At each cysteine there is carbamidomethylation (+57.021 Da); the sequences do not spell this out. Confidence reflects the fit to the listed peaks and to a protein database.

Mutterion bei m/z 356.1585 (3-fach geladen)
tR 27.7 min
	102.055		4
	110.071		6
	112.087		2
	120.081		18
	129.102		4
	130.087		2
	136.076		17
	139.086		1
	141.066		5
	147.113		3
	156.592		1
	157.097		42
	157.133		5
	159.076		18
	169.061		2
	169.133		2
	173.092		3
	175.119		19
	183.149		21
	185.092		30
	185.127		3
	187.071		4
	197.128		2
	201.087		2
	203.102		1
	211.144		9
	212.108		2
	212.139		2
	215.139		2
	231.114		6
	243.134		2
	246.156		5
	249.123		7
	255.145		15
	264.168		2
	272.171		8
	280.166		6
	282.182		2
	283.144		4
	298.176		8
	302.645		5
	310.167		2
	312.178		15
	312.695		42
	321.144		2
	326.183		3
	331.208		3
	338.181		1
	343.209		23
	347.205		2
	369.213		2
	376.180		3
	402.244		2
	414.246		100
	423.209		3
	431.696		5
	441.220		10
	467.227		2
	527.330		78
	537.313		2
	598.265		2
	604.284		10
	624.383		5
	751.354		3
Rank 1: DAEFYEHR (almost certain, 99%)
Chemical formula: C47H63N13O16
Precursor error: +2.0 ppm
Matched intensity: 23%
Organism: Homo sapiens
Order taken from the database: D1-A2
Annotated peaks: 175.119 y1; 312.178 y2; 156.592 y2^2; 441.220 y3; 604.284 y4; 302.645 y4^2; 751.354 y5; 376.180 y5^2; 187.071 b2; 423.209 y3-18; 212.108 y3-18^2; 431.696 y6-18^2; 169.061 b2-18; 159.076 a2; 102.055 imm(E); 110.071 imm(H); 112.087 imm(R-17); 120.081 imm(F); 136.076 imm(Y)

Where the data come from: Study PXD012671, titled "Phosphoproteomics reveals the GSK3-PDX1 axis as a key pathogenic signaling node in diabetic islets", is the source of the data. The study covers Homo sapiens and Mus musculus. Conditions of this sample: material: pancreatic islets. Digestion enzyme: trypsin. Instrument: Q Exactive (fragmentation by HCD).